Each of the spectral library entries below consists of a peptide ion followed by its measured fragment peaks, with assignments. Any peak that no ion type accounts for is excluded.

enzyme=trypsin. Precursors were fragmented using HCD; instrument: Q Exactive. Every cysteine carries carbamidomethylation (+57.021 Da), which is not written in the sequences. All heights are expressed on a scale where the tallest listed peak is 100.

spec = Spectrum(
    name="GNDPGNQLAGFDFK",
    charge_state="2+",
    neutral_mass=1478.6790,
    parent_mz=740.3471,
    ions=[(120.081,26,"immonium F"),(127.086,5,"internal-PG-CO"),(129.102,33,"y1-H2O"),(130.087,17,"y1-NH3"),(147.113,40,"y1"),(155.045,13,"b2-NH3"),(155.082,16,"internal-PG"),(172.071,44,"b2"),(185.092,9,"internal-DP-CO"),(213.086,6,"internal-DP"),(230.077,6,"internal-ND"),(243.107,7,"internal-NQ"),(269.088,7,"b3-H2O"),(269.124,31,"internal-PGN"),(270.071,18,"b3-NH3"),(276.170,11,"y2-H2O"),(287.099,26,"b3"),(294.181,100,"y2"),(320.123,18,"internal-GFD"),(367.124,6,"b4-NH3"),(384.150,8,"b4"),(397.182,32,"internal-PGNQ"),(409.208,35,"y3"),(510.270,11,"internal-PGNQL"),(556.279,9,"y4"),(581.301,9,"internal-PGNQLA"),(588.785,14,"y11-NH3²⁺"),(597.300,59,"y11²⁺"),(613.296,58,"y5"),(684.334,80,"y6"),(779.333,5,"b8-NH3"),(797.417,46,"y7"),(908.454,18,"y8-NH3"),(925.474,11,"y8"),(1039.520,19,"y9"),(1079.508,6,"y10-NH3"),(1080.520,6,"y10-NH3+i"),(1096.540,29,"y10"),(1193.596,26,"y11")]
)
Reliability: 0.99